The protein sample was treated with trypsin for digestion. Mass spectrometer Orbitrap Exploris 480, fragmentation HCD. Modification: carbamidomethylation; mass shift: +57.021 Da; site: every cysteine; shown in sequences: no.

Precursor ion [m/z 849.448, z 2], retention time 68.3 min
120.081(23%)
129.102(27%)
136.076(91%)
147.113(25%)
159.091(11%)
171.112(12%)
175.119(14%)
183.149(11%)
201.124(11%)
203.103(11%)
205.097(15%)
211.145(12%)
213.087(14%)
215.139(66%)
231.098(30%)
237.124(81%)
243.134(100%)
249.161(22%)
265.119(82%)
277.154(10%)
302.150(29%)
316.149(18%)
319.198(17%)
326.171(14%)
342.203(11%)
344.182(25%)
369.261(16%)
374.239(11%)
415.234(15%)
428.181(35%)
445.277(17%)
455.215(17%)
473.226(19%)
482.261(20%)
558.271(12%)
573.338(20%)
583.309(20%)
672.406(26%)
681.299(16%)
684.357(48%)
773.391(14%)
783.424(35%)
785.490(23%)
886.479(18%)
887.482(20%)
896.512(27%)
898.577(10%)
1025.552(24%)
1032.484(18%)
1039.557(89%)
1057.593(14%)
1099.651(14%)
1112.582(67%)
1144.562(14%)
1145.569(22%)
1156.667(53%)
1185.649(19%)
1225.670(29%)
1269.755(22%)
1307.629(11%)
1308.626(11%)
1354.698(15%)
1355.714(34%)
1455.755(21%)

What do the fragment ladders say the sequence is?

Taking the precursor at m/z 849.448 with its charge of 2+, we get a neutral mass of 1696.881 Da.

y ions, from the C-terminus, starting at water plus a proton (19.018):
y1 147.113: +128.095 = K
y3 319.198: +172.085 = possibly A + T (order not shown)
y4 482.261: +163.063 = Y
y5 583.309: +101.048 = T
y6 684.357: +101.048 = T
y7 783.424: +99.067 = V
y8 896.512: +113.088 = L/I
y9 1025.552: +129.040 = E
y10 1112.582: +87.030 = S
y11 1225.670: +113.088 = L/I
y13 1455.755: +230.085 = possibly E + T (order not shown)
Taking the last y ion from MH+ leaves 242.13 = possibly E + L/I, or K + N (order not shown)

b series, read from the N-terminus, beginning at a proton (1.007):
b2 243.134: +242.127 = possibly E + L/I, or K + N (order not shown)
b3 344.182: +101.048 = T
b4 473.226: +129.044 = E

Together the steps give (242.127 Da)TELSELVTTY(172.085 Da)K, with each open stretch written as its mass. I and L are not distinguished.

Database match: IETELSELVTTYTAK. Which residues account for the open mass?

Gap 242.127 -> IE (242.127)
Gap 172.085 -> TA (172.085)
Total: 1696.877 Da calculated, 1696.881 Da from the precursor.

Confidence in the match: very strong
Identified fragments:
* 147.113 = y1
* 319.198 = y3
* 482.261 = y4
* 583.309 = y5
* 684.357 = y6
* 783.424 = y7
* 896.512 = y8
* 1025.552 = y9
* 1112.582 = y10
* 1225.670 = y11
* 1455.755 = y13
* 243.134 = b2
* 344.182 = b3
* 473.226 = b4
* 129.102 = y1-H2O
* 201.124 = y2-NH3
* 326.171 = b3-H2O
* 455.215 = b4-H2O
* 215.139 = a2
* 203.103 = int. TT
* 213.087 = int. ET-H2O
* 231.098 = int. ET
* 237.124 = int. TY-CO
* 265.119 = int. TY
* 342.203 = int. ELV
* 136.076 = imm. Y